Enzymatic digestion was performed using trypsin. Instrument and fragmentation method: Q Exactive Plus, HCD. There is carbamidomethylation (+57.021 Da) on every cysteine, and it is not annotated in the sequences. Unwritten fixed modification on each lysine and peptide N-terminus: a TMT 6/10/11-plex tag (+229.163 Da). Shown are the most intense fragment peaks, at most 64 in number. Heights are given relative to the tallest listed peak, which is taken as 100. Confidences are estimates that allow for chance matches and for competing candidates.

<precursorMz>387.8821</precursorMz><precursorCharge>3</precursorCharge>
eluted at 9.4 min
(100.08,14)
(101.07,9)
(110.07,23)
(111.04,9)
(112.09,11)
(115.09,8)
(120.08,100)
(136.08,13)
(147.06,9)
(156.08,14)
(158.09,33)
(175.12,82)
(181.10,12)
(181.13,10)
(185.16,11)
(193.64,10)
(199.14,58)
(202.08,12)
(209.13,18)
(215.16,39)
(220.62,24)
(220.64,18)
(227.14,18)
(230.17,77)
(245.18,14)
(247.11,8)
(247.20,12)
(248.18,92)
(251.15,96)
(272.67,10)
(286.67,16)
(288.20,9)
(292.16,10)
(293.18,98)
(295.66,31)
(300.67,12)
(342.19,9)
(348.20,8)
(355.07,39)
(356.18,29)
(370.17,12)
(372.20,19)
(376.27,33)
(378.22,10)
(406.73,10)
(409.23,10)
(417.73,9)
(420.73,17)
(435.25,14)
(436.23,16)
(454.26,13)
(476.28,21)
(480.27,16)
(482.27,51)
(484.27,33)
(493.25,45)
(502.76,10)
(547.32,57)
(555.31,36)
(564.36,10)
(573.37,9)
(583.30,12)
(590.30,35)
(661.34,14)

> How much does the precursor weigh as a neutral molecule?
With 1.00728 as the proton mass, (m/z − 1.00728) × 3 = 1160.624 Da.

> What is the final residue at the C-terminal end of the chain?
Arginine (R)

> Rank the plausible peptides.
1. RDAPGGGFR, 99%

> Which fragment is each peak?
175.12 = y1; 436.23 = y4; 493.25 = y5; 590.30 = y6; 295.66 = y6^2; 661.34 = y7; 193.64 = b1^2; 251.15 = b2^2; 286.67 = b3^2; 420.73 = b7^2; 158.09 = y1-NH3; 484.27 = b2-NH3; 555.31 = b3-NH3; 112.09 = Imm-R-NH3; 120.08 = Imm-F; 230.17 = intact tag

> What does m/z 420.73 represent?
Ion: b7^2. m/z: 420.73. Corresponds to the first 7 residues (RDAPGGG), charge 2+.

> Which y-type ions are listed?
y1, y4, y5, y6 and y7.

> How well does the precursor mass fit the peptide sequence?
Error -0.8 ppm vs. calculated m/z 387.8824.

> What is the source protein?
Glycosyltransferase family 2 protein (E8L03_01660, A0ABX6NAU4), residues 257 to 265.